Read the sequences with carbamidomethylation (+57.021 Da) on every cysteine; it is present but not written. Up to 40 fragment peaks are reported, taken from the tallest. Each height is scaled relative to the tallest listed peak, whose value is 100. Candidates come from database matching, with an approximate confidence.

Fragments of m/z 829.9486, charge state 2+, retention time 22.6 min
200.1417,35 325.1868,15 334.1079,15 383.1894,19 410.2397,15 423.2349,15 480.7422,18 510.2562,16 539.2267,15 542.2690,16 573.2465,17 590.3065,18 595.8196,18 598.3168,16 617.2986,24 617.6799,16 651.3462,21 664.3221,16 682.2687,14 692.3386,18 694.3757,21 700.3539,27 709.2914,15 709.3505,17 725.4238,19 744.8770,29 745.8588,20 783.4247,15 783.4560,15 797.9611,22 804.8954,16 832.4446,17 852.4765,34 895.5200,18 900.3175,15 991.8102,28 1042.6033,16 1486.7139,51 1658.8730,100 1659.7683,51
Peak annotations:
- y7, 725.42
- y9, 895.52
- y10, 1042.60
- b6, 617.30
- b4-CH4SO, 383.19
Top candidate: LGM[+15.9949]EVAFLGPGSLVPR
Match probability: 60%

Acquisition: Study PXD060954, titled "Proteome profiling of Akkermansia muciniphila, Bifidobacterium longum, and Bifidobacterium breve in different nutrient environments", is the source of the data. Source organism: Akkermansia muciniphila ATCC BAA-835. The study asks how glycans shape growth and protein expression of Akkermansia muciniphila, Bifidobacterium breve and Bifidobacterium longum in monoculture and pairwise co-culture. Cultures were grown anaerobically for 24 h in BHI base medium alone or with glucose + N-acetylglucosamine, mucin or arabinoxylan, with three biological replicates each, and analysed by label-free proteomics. Conditions of this sample: strain: ATCC BAA-835; treatment: monoculture; medium: BHI base medium; material: cell pellet; time: 24 h. Digestion was done with trypsin. Note that the instrument was timsTOF Pro.